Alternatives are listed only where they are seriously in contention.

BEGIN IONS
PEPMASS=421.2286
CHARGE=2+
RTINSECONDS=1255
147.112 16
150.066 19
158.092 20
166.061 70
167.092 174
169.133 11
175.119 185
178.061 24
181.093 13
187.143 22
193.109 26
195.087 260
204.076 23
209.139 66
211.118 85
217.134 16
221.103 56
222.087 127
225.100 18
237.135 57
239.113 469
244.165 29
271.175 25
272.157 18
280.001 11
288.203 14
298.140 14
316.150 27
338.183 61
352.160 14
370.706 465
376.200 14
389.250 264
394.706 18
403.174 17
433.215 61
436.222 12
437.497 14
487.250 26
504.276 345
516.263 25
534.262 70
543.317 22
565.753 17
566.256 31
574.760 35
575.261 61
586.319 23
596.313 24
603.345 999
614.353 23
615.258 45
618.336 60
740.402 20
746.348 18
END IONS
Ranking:
1. THVSELR (confidence 0.60)
2. HTVSELR (confidence 0.15)
The peaks leave doubt about the order of one residue pair.
Peaks accounted for for the first candidate:
y1-NH3 158.09
y1 175.12
internal-HV-CO 209.14
a2 211.12
b2-H2O 221.10
internal-HV 237.14
b2 239.11
y2-NH3 271.18
y2 288.20
internal-VSE-H2O 298.14
internal-VSE 316.15
b3 338.18
y6^2 370.71
y4-NH3 487.25
y4 504.28
y5-NH3 586.32
y5 603.35
y6 740.40

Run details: Organism: Arabidopsis thaliana. The proteins underwent trypsin digestion.